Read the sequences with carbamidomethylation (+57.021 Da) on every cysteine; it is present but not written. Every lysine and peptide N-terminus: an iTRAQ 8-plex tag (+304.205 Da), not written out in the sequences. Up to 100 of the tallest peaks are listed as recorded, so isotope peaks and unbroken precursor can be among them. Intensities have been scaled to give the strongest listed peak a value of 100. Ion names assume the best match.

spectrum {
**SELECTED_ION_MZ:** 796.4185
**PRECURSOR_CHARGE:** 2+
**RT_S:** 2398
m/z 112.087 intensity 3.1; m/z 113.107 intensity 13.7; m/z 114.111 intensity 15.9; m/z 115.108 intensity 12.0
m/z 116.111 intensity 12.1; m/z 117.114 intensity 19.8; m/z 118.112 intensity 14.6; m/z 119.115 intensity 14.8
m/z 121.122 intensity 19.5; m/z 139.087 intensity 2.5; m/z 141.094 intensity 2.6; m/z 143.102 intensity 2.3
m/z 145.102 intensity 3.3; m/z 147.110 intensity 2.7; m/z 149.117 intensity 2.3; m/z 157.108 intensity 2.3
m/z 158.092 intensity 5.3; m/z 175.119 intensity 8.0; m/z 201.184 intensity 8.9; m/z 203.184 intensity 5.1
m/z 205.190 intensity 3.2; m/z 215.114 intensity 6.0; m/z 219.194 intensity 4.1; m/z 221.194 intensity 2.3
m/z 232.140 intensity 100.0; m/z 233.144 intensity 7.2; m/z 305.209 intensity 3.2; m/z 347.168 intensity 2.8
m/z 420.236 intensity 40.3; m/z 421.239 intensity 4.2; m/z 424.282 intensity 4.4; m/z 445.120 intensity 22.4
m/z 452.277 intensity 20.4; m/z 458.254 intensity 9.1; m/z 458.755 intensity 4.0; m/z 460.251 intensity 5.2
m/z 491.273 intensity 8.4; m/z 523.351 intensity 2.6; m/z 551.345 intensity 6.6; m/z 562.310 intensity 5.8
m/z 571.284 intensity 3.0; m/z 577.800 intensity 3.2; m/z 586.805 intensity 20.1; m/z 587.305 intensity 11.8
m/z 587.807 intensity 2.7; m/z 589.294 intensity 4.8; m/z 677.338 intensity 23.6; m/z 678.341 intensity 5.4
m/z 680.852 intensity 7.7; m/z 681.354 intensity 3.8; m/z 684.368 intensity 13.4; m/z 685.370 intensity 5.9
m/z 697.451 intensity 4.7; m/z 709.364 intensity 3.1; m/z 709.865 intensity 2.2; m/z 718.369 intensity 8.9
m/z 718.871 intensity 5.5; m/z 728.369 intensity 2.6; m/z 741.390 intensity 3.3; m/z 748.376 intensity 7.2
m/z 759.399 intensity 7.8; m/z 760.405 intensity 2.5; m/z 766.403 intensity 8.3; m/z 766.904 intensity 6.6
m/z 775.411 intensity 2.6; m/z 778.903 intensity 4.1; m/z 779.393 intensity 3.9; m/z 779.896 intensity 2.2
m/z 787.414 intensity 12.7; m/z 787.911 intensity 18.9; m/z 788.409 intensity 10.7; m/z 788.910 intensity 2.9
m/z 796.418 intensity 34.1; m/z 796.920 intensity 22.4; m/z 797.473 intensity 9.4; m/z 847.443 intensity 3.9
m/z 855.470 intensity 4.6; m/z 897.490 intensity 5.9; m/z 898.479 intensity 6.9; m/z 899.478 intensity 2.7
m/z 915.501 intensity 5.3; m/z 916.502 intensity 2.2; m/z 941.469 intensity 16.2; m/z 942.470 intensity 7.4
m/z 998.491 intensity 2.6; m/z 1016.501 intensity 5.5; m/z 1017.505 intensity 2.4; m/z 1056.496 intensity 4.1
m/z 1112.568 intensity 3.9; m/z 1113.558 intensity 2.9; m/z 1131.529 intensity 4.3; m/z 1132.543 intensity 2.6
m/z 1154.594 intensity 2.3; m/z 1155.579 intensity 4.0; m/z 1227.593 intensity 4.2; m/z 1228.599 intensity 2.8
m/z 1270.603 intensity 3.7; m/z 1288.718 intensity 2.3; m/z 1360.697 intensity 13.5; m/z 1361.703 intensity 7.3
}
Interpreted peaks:
m/z 112.087: immonium R-NH3
m/z 113.107: reporter ion
m/z 114.111: reporter ion
m/z 115.108: reporter ion
m/z 116.111: reporter ion
m/z 117.114: reporter ion
m/z 118.112: reporter ion
m/z 119.115: reporter ion
m/z 121.122: reporter ion
m/z 157.108: y1-H2O
m/z 158.092: y1-NH3
m/z 175.119: y1
m/z 215.114: y2-NH3
m/z 232.140: y2
m/z 233.144: y2 13C
m/z 305.209: cleaved tag
m/z 347.168: y3
m/z 420.236: b1
m/z 421.239: b1 13C
m/z 458.254: y8++
m/z 458.755: y8++ 13C
m/z 460.251: y4
m/z 491.273: b2
m/z 562.310: b3
m/z 571.284: y5-H2O
m/z 577.800: y11-H2O++
m/z 586.805: y11++
m/z 587.305: y11++ 13C
m/z 587.807: y11++ 13C2
m/z 589.294: y5
m/z 677.338: b4
m/z 678.341: b4 13C
m/z 680.852: b10++
m/z 681.354: b10++ 13C
m/z 709.364: b11++
m/z 709.865: b11++ 13C
m/z 728.369: y6-NH3
m/z 748.376: b5
m/z 787.414: prec-H2O++
m/z 787.911: prec-NH3++
m/z 788.409: prec-NH3++ 13C
m/z 788.910: prec-NH3++ 13C2
m/z 796.418: prec++
m/z 796.920: prec++ 13C
m/z 847.443: b6
m/z 897.490: y8-H2O
m/z 898.479: y8-NH3
m/z 899.478: y8-NH3 13C
m/z 915.501: y8
m/z 916.502: y8 13C
m/z 1154.594: y11-H2O
m/z 1155.579: y11-NH3
m/z 1360.697: b10
m/z 1361.703: b10 13C
Sequence: DAADAVRELDGR (very high, 99%)
PTMs: only the fixed ones
Error: -2.8 ppm
Explained intensity: 70%
Backbone bonds with an ion: 11 of 11
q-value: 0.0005
Order taken from the database: none

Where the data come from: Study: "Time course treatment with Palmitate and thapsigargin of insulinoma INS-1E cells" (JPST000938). Biological source: Rattus rattus. The digestion used trypsin. Spectra were acquired by HCD fragmentation; the instrument was LTQ Orbitrap Velos.